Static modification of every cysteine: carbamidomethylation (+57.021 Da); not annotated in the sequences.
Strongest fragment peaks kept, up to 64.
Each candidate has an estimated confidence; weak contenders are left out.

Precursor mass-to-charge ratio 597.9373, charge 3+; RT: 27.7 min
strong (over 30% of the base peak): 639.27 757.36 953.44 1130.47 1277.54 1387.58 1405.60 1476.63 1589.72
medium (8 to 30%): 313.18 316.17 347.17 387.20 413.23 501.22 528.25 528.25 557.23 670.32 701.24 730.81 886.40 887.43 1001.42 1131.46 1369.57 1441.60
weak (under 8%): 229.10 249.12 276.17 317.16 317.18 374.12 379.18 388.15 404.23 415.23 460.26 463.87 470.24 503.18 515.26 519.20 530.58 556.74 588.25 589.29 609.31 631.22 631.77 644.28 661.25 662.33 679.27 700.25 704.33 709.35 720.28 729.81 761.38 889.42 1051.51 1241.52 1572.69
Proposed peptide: AMIAQFEDESAADHTR - 99%
Modifications: none | Formula: C74H114N22O28S | Error: +0.4 ppm | Backbone bonds with an ion: 12 of 15 | Species: Caulobacter vibrioides
Peak annotations: y2 276.17, b3 316.17, AQF internal 347.17, y7^2 379.18, b4 387.20, y3 413.23, IAQF internal 460.26, y9^2 501.22, b5 515.26, y4 528.25, y14^3 530.58, y10-18^2 556.74, y10-17^2 557.23, y11^2 639.27, b6 662.33, y6 670.32, y13-18^2 729.81, y7 757.36, y8 886.40, y9 1001.42, y10 1130.47, y11 1277.54, y12-18 1387.58, y12 1405.60, y13 1476.63, y14-17 1572.69, y14 1589.72

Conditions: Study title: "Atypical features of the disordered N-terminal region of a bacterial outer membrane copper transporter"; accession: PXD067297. The sample under study is from Caulobacter vibrioides NA1000. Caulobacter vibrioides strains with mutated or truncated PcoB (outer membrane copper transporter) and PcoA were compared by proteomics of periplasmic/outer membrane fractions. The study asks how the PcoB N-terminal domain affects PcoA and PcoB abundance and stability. Experimental condition: strain: NA1000; medium: PYE. The digest was prepared with trypsin. Acquired on timsTOF Pro.